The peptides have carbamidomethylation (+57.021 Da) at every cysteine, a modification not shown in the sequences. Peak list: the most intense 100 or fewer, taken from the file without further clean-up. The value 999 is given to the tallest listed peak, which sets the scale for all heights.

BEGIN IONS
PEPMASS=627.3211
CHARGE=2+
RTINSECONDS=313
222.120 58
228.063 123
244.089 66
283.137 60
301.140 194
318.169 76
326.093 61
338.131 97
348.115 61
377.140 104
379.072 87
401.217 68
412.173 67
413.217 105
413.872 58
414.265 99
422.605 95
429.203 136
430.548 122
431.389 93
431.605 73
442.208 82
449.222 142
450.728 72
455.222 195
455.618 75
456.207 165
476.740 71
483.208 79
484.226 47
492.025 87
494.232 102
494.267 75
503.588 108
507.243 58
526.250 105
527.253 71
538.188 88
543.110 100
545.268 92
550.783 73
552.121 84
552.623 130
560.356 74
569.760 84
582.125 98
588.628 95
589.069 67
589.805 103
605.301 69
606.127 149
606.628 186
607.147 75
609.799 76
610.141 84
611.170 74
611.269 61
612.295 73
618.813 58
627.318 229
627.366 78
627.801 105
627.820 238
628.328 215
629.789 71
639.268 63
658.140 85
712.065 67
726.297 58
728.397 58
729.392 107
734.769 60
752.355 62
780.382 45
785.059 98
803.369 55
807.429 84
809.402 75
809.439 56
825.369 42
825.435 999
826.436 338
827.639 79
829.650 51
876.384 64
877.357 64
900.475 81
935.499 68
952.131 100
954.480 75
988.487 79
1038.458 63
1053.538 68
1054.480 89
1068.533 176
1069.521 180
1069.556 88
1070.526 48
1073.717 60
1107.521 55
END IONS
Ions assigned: 414.265 -> y4, 825.435 -> y8, 413.217 -> y8++, 429.203 -> b4, 456.207 -> b9++, 1107.521 -> b11 +PV, 807.429 -> y8-H2O, 526.250 -> y10-NH3++, 589.805 -> y11-H2O++, 283.137 -> b3-H2O, 412.173 -> b4-NH3, 627.318 -> precursor++, 627.820 -> precursor++ iso1, 826.436 -> y8 iso1
Possible peptides: {"GKDQPEANAPVK": "99%"}
Mods: none
Cleavages seen: 4 of 11
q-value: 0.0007
Precursor neutral mass: 1252.628 Da
Order not shown by the fragments: G1-Q4, P5-N8, P10-V11

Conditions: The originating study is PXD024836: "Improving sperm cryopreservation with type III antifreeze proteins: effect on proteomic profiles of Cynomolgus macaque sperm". Experimental condition: organism: Macaca fascicularis; material: sperm. Peptides were produced with trypsin as the protease. Instrument = timsTOF Pro.